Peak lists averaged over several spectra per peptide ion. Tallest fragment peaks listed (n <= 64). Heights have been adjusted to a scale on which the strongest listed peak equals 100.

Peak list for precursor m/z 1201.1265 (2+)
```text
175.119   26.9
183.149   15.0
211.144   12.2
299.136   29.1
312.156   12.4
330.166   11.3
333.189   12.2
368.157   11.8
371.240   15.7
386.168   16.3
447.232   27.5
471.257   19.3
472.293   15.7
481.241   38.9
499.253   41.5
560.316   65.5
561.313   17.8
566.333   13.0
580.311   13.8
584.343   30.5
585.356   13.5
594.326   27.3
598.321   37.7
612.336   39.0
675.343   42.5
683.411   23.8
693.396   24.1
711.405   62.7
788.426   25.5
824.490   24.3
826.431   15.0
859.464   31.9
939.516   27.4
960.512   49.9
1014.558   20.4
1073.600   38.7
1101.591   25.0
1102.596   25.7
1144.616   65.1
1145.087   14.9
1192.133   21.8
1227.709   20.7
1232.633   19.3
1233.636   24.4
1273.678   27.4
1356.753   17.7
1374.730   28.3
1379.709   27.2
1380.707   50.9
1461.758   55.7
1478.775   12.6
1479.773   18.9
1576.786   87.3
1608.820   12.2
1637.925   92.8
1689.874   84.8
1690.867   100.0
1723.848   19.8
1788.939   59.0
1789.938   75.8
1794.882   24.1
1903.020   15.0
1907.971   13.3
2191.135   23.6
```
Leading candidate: LPSGGSIVIDSTEALTAIDIN[Deamidated]SAR (strong, 90%)
Mods: deamidation on N21
Matched intensity: 35%
Bonds covered: 8 of 23
Taxon: Escherichia coli
Assignments: y1 (175.119), a2 (183.149), b2 (211.144), internal PSGG (299.136), y3 (333.189), internal PSGGS (386.168), a6 (471.257), b6-H2O (481.241), b6 (499.253), a7 (584.343), b7-H2O (594.326), b7 (612.336), a8 (683.411), b8-H2O (693.396), b8 (711.405), b9 (824.490), b10 (939.516), precursor-H2O++ (1192.133), y16 (1690.867), y17 (1789.938), y18 (1903.020), y22 (2191.135)

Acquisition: The sample was obtained from Escherichia coli. Acquired with HCD fragmentation.